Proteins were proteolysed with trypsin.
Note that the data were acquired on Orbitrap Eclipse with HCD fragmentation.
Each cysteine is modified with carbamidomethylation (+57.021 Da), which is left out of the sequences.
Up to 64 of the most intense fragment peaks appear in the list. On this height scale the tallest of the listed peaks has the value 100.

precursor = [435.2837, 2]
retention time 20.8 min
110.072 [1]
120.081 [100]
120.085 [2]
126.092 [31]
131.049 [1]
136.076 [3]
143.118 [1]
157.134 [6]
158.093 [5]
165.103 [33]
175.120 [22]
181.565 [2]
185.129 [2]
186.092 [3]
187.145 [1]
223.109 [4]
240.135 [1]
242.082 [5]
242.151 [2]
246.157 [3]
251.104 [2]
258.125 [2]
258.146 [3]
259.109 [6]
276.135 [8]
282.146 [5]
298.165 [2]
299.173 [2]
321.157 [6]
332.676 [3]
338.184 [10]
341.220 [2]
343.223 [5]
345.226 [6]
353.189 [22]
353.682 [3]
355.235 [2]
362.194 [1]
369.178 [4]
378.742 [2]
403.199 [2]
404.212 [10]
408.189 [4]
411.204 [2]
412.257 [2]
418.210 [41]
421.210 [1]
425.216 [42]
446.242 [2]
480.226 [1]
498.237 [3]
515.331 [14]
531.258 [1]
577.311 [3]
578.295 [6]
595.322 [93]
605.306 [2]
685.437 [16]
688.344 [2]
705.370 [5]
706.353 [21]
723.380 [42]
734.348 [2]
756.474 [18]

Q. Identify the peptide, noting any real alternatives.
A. LAK[Acetyl]K[Acetyl]VAR (0.90)

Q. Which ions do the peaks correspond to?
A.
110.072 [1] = ?
120.081 [100] = ?
120.085 [2] = ?
126.092 [31] = immonium K(ac)-NH3
131.049 [1] = ?
136.076 [3] = ?
143.118 [1] = immonium K(ac)
157.134 [6] = a2
158.093 [5] = y1-NH3
165.103 [33] = ?
175.120 [22] = y1
181.565 [2] = ?
185.129 [2] = b2
186.092 [3] = ?
187.145 [1] = ?
223.109 [4] = ?
240.135 [1] = ?
242.082 [5] = ?
242.151 [2] = ?
246.157 [3] = y2
251.104 [2] = ?
258.125 [2] = ?
258.146 [3] = ?
259.109 [6] = ?
276.135 [8] = ?
282.146 [5] = ?
298.165 [2] = ?
299.173 [2] = ?
321.157 [6] = ?
332.676 [3] = ?
338.184 [10] = ?
341.220 [2] = ?
343.223 [5] = y5^2
345.226 [6] = y3
353.189 [22] = ?
353.682 [3] = ?
355.235 [2] = b3
362.194 [1] = ?
369.178 [4] = ?
378.742 [2] = y6^2
403.199 [2] = ?
404.212 [10] = ?
408.189 [4] = ?
411.204 [2] = ?
412.257 [2] = ?
418.210 [41] = ?
421.210 [1] = ?
425.216 [42] = ?
446.242 [2] = ?
480.226 [1] = ?
498.237 [3] = ?
515.331 [14] = y4
531.258 [1] = ?
577.311 [3] = ?
578.295 [6] = ?
595.322 [93] = ?
605.306 [2] = ?
685.437 [16] = y5
688.344 [2] = ?
705.370 [5] = ?
706.353 [21] = ?
723.380 [42] = ?
734.348 [2] = ?
756.474 [18] = y6

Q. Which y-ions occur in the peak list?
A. y1, y2, y3, y4, y5 and y6.

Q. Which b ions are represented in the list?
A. b2 and b3.

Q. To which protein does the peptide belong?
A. Small ribosomal subunit protein eS24A (RPS24A, P0CX31), residues 125 to 131.

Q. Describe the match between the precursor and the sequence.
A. That is an error of +3.9 ppm, since the calculated m/z is 435.2820.